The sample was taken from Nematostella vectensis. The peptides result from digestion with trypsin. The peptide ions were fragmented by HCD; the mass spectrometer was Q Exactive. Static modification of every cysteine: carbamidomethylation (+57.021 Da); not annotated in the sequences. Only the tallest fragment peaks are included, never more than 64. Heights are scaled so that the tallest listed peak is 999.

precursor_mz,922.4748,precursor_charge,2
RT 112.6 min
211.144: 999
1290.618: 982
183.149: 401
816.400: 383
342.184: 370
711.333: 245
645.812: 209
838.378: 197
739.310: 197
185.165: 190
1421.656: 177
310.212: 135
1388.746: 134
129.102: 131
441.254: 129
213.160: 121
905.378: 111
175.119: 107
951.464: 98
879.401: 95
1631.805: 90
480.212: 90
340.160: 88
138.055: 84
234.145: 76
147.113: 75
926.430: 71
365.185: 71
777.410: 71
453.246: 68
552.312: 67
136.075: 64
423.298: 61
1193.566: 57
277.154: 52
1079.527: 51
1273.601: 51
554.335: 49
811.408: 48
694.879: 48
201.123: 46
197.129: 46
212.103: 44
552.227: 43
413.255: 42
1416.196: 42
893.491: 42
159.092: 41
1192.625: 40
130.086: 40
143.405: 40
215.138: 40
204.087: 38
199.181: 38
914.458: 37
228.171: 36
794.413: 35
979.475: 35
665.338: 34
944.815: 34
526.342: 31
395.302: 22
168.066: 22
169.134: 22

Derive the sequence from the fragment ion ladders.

Neutral precursor mass: 1842.935 Da, from m/z 922.4748 at charge 2+.

y ladder, starting at 19.018 for water plus a proton, read from the C-terminus:
y1 147.113: +128.095 = K
y2 234.145: +87.032 = S
y3 365.185: +131.040 = M
y4 480.212: +115.027 = D
y6 739.310: +259.098 = a gap, perhaps C(+57.02) + V, or M + Q
y7 838.378: +99.068 = V
y8 951.464: +113.086 = L/I
y9 1079.527: +128.063 = Q
y10 1193.566: +114.039 = N
y11 1290.618: +97.052 = P
y12 1421.656: +131.038 = M
y14 1631.805: +210.149 = a gap, perhaps L/I + P
Subtracting the last y ion from MH+: 212.14 = a gap, perhaps L/I + V

b ladder, read from the N-terminal end, beginning with a proton (1.007):
b2 213.160: +212.153 = a gap, perhaps L/I + V
b3 310.212: +97.052 = P
b4 423.298: +113.086 = L/I
b5 554.335: +131.037 = M
b ion 893.491: +339.156 = an open gap

Reading, N- to C-terminus: <gap 212.153>PLMPNQLV<gap 259.098>DMSK (unresolved stretches are given as masses). Read L as L or I.

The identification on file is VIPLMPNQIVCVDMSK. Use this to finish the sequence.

VI weighs 212.152, for the gap of 212.153.
C(cam)V weighs 259.099, for the gap of 259.098.
The peptide's calculated mass is 1842.941 Da.

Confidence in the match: 0.99
Peak assignments:
129.102 y1-H2O
130.086 y1-NH3
147.113 y1
183.149 internal IP-CO
185.165 a2
211.144 internal IP
212.103 internal PN
213.160 b2
234.145 y2
310.212 b3
340.160 internal PNQ
342.184 internal PLM
365.185 y3
395.302 a4
423.298 b4
453.246 internal PNQI
480.212 y4
526.342 a5
552.312 internal PNQIV
554.335 b5
645.812 y11^2
711.333 y12^2
739.310 y6
816.400 y14^2
838.378 y7
893.491 b8
951.464 y8
1079.527 y9
1193.566 y10
1273.601 y11-NH3
1290.618 y11
1421.656 y12
1631.805 y14